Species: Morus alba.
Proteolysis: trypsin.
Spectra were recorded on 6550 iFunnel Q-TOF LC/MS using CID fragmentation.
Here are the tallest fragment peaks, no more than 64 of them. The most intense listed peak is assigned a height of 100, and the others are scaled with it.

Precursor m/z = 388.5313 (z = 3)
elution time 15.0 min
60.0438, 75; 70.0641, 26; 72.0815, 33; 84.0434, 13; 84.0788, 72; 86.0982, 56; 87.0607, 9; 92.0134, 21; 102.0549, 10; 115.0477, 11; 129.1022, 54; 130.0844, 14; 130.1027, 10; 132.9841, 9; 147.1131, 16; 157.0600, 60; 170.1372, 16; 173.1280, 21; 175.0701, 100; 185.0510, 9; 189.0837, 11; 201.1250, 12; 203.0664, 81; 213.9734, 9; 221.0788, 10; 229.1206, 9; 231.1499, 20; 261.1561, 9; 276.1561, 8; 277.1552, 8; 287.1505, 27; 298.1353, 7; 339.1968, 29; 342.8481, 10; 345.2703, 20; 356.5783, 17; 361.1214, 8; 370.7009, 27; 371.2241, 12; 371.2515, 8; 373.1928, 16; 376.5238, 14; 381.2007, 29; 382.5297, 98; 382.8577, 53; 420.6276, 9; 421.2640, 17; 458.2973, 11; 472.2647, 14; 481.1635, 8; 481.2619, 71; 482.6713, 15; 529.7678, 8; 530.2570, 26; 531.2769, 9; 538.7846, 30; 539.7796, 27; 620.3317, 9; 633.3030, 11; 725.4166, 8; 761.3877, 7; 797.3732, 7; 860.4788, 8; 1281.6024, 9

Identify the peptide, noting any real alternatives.
SDTVKEDIEK (99%)

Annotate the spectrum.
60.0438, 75 [a1]; 70.0641, 26 [?]; 72.0815, 33 [immonium V]; 84.0434, 13 [immonium E-H2O]; 84.0788, 72 [?]; 86.0982, 56 [immonium L/I]; 87.0607, 9 [?]; 92.0134, 21 [?]; 102.0549, 10 [immonium E]; 115.0477, 11 [?]; 129.1022, 54 [y1-H2O]; 130.0844, 14 [y1-NH3]; 130.1027, 10 [?]; 132.9841, 9 [?]; 147.1131, 16 [y1]; 157.0600, 60 [?]; 170.1372, 16 [?]; 173.1280, 21 [int. TV-CO]; 175.0701, 100 [a2]; 185.0510, 9 [?]; 189.0837, 11 [?]; 201.1250, 12 [int. TV]; 203.0664, 81 [b2]; 213.9734, 9 [?]; 221.0788, 10 [?]; 229.1206, 9 [int. DI]; 231.1499, 20 [?]; 261.1561, 9 [?]; 276.1561, 8 [y2]; 277.1552, 8 [?]; 287.1505, 27 [?]; 298.1353, 7 [?]; 339.1968, 29 [?]; 342.8481, 10 [?]; 345.2703, 20 [?]; 356.5783, 17 [?]; 361.1214, 8 [?]; 370.7009, 27 [?]; 371.2241, 12 [y3-H2O]; 371.2515, 8 [?]; 373.1928, 16 [?]; 376.5238, 14 [?]; 381.2007, 29 [y6^2]; 382.5297, 98 [p-H2O^3]; 382.8577, 53 [p-NH3^3]; 420.6276, 9 [?]; 421.2640, 17 [?]; 458.2973, 11 [?]; 472.2647, 14 [y8-H2O^2]; 481.1635, 8 [?]; 481.2619, 71 [y8^2]; 482.6713, 15 [?]; 529.7678, 8 [y9-H2O^2]; 530.2570, 26 [y9-NH3^2]; 531.2769, 9 [b5]; 538.7846, 30 [y9^2]; 539.7796, 27 [?]; 620.3317, 9 [?]; 633.3030, 11 [y5]; 725.4166, 8 [?]; 761.3877, 7 [?]; 797.3732, 7 [?]; 860.4788, 8 [y7]; 1281.6024, 9 [?]

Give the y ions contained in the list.
y1, y2, y5, y6, y7, y8 and y9.